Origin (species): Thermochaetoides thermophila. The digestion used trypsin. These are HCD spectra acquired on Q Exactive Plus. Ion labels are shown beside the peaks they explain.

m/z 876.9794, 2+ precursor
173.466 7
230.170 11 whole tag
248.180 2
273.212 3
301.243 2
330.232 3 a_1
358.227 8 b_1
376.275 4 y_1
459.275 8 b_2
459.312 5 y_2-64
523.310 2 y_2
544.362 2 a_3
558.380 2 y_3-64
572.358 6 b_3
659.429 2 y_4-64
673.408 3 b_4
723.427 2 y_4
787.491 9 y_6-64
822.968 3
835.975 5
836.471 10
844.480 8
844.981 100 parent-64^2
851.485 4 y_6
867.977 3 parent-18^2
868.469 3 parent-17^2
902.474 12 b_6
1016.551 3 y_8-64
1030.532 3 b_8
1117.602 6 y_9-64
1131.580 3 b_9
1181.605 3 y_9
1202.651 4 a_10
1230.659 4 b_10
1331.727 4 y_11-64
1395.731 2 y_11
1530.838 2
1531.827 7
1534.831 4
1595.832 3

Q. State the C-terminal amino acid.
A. Lysine, K.

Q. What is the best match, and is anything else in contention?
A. (tmt)-QTITNDGATVM(ox)K(tmt) (confidence 99%)

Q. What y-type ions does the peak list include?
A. y1, y2, y4, y6, y9 and y11.